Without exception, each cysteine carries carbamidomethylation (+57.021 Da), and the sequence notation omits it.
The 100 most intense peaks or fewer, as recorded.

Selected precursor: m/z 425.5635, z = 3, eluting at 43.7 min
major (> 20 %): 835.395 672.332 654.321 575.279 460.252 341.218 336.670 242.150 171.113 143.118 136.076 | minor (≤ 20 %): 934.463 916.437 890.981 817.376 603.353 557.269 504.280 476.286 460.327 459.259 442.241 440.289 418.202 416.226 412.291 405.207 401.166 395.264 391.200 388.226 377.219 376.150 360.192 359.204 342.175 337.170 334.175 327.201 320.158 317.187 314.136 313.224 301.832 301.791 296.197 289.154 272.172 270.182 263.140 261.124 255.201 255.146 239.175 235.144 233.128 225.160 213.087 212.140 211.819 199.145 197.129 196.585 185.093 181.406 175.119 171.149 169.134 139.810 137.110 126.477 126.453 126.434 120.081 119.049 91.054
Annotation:
175.119: y1 +R
272.172: y2 +P
359.204: y3 +S
460.252: y4 +T
575.279: y5 +D
672.332: y6 +P
336.670: y6(2+)
835.395: y7 +Y
418.202: y7(2+)
934.463: y8 +V
171.113: b2 +GL
242.150: b3 +A
341.218: b4 +V
440.289: b5 +V
603.353: b6 +Y
255.146: y2-17
342.175: y3-17
442.241: y4-18
557.269: y5-18
654.321: y6-18
143.118: a2
313.224: a4
412.291: a5
171.149: internal VV-28
185.093: internal SP
199.145: internal VV
213.087: internal PD
233.128: internal YP-28
235.144: internal VY-28
261.124: internal YP
263.140: internal VY
270.182: internal AVV
314.136: internal PDT
360.192: internal VYP
376.150: internal YPD
401.166: internal PDTS
459.259: internal VVYP
136.076: imm(Y)
337.170: y6(2+) isotope
Sequence: GLAVVYPDTSPR, 99%
PTMs: none | Mass error: +1.6 ppm | Intensity explained: 91% | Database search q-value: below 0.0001 | Source protein: S-formylglutathione hydrolase (SMACR_02251, A0A8S8ZJR2) | Position in protein: 178-189 | Protein's organism: Sordaria macrospora | Neutral mass: 1273.669 Da

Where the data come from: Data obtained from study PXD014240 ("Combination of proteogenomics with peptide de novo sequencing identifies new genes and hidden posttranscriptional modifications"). Source species: Sordaria macrospora. Recorded for this sample: strain: R19027 (wild type); genotype: wild type; genome: PRJNA391581; material: mycelium; time: 7 days; medium: BMM liquid medium; method: trypsin digestion, pH 8. Proteolysis: trypsin.